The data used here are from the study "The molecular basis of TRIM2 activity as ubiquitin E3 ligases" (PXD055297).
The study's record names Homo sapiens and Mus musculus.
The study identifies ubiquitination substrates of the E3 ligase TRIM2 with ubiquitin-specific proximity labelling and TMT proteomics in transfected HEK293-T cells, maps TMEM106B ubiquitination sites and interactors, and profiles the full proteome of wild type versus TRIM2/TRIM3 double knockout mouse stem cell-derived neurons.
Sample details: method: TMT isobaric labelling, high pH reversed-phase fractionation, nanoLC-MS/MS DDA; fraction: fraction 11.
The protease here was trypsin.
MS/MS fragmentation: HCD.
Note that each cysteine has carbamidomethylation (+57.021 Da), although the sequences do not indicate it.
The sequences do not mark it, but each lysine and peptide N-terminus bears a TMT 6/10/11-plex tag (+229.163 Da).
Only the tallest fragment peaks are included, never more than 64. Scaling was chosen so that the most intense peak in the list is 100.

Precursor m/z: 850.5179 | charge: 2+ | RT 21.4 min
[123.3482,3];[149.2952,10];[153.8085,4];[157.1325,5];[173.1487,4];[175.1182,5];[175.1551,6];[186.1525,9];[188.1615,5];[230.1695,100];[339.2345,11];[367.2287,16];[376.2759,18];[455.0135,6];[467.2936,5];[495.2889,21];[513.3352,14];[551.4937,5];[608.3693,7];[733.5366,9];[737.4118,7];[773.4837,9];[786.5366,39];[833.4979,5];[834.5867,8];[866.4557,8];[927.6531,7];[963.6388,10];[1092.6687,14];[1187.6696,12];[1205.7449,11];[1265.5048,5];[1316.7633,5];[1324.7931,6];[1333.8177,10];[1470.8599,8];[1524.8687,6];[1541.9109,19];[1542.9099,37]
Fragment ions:
y1 +K	376.2759
y2 +K	733.5366
y3 +T	834.5867
y4 +E	963.6388
y5 +E	1092.6687
y6 +L	1205.7449
y7 +Q	1333.8177
b1 +H	367.2287
b2 +Q	495.2889
b3 +L	608.3693
b4 +E	737.4118
b5 +E	866.4557
y7-NH3	1316.7633
a1	339.2345
a2	467.2936
tag ion	230.1695
Possible identities:
1. HQLEETKK, probability 0.99
Mods: only the fixed ones; Elemental formula: C67[13C]12H133N16[15N]3O21; Error: -1.4 ppm; Cleavages seen: 7 of 7; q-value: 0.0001; Measured neutral mass: 1699.021 Da